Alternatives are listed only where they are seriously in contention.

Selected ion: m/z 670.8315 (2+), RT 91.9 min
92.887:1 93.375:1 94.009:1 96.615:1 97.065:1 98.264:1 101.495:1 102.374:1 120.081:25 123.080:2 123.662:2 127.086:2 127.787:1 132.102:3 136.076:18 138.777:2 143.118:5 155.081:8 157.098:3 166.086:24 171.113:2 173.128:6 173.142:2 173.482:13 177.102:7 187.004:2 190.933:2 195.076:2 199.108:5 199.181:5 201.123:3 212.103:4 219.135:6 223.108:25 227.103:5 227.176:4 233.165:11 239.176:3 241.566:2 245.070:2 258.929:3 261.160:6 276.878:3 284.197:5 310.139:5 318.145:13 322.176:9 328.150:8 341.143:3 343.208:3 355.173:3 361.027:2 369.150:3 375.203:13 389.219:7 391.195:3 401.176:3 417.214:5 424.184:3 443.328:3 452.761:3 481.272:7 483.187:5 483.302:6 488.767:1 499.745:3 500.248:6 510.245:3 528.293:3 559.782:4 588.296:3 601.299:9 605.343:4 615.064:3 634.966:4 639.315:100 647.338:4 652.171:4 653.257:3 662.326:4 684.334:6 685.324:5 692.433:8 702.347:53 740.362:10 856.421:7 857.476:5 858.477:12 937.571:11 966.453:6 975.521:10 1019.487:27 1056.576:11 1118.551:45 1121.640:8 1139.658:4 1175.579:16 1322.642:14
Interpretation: FINPETPGYVGF
Confidence: almost certain, 99%
Mods: none; Chemical formula: C65H89N13O18; Calculated mass: 1339.6449 Da; Mass error: +2.7 ppm; Cleavages seen: 8 of 11; Protein: Septin-2 (SEPTIN2, Q15019); Organism: Homo sapiens; Residues the ladder does not order: F1-I2, P4-E5, P7-G8
Fragment annotation: 639.315 is y6, 702.347 is b6, 1118.551 is b10, 1019.487 is b9, 223.108 is y2, 120.081 is Imm-F, 166.086 is y1, 136.076 is Imm-Y, 1175.579 is b11, 375.203 is b3, 318.145 is internal PGY, 233.165 is a2, 740.362 is y7, 322.176 is y3, 601.299 is b5, 328.150 is internal PET, 155.081 is internal PG, 856.421 is b8, 966.453 is y9, 684.334 is b6-H2O, 261.160 is b2, 310.139 is internal PET-H2O, 199.108 is internal TP, 227.103 is internal PE, 417.214 is internal PGYV, 685.324 is b6-NH3, 212.103 is internal NP, 157.098 is internal VG, 341.143 is internal NPE, 171.113 is internal TP-CO, 127.086 is internal PG-CO

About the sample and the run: Sample origin: Homo sapiens. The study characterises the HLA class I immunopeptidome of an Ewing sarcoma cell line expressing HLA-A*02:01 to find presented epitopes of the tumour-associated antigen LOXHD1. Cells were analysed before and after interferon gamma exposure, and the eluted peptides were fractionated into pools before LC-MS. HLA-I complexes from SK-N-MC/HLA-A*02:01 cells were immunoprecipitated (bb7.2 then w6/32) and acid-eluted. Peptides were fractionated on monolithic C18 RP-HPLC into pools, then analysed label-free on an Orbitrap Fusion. Sample details: run type: fraction series; strain: SK-N-MC expressing HLA-A*02:01; material: cells; health: Ewing sarcoma; treatment: untreated; extract: HLA class I peptides (bb7.2 immunoprecipitation); fraction: 7. These peptides were analyzed without prior protease digestion. Which instrument? Orbitrap Fusion.